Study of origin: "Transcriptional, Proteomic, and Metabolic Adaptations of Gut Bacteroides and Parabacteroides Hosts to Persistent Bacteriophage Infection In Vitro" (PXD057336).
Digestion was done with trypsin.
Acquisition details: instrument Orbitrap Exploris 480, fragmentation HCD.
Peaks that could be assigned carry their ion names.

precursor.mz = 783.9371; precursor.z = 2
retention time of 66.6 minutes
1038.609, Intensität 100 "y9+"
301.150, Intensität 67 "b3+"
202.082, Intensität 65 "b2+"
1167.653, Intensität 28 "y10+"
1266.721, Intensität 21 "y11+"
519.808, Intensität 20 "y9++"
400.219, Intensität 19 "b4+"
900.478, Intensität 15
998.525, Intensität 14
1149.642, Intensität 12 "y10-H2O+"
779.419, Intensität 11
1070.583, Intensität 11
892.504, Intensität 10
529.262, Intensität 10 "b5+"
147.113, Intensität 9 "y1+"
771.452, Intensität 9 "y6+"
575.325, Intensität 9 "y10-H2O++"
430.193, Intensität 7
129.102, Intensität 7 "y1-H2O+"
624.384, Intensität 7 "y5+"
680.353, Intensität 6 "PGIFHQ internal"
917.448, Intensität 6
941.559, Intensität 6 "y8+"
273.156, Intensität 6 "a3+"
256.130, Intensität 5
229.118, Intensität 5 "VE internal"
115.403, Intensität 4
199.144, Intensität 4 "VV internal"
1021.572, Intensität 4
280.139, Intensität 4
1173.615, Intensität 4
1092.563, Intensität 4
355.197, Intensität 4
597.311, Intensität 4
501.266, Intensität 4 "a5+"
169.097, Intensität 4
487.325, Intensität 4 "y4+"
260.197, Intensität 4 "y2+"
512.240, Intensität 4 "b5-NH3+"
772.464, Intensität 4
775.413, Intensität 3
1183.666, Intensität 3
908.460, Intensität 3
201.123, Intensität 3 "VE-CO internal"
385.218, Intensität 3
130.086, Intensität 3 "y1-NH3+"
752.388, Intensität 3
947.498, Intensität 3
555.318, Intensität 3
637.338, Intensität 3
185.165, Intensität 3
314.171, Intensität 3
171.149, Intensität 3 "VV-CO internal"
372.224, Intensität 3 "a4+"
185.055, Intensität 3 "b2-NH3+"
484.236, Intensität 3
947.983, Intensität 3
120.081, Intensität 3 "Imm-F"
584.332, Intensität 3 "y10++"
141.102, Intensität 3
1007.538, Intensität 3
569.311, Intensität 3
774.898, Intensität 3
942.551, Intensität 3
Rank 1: SNVVEPGIFHQVIK
Confidence in the match: 99%
Runners-up: none in contention
PTMs: none
Molecular formula: C72H115N19O20
Share of listed intensity explained: 73%
Stretches of unproven order: S1-N2, G7-I8, Q11-V12
Another precursor seems to contribute: LEAAIGIPEEELRK, charge 2, m/z 784.44; its peaks: 314.171: b3+ | 900.478: y7+ | 1070.583: y9+ | 1183.666: y10+